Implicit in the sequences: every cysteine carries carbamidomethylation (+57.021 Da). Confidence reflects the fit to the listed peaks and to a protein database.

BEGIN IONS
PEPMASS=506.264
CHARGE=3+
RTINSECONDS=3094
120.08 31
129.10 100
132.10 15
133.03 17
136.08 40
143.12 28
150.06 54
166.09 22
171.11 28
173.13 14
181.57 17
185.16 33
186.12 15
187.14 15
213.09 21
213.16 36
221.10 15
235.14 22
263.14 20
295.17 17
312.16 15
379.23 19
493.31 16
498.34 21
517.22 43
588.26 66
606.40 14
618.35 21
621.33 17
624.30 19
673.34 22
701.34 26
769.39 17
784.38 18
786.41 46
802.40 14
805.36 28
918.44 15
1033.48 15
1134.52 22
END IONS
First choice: VAVLTDINSERHY - 0.99
Modified residues: none
Calculated mass: 1515.7682 Da
Share of listed intensity explained: 19%
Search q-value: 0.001
Protein match: Myotubularin-related protein 5 (SBF1, O95248)
Precursor neutral mass: 1515.770 Da
Residues the ladder does not order: V1-A2, N8-Y13
Interpreted peaks:
mz,ion
136.08,imm Y
143.12,a2
171.11,b2
805.36,y6
1134.52,y9
624.30,y10²⁺
1033.48,y8
918.44,y7

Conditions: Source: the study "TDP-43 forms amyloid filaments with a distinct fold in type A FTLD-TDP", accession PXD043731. Organism: Homo sapiens. Protease for the digest: chymotrypsin. Fragment spectra were generated by HCD and measured on Orbitrap Eclipse.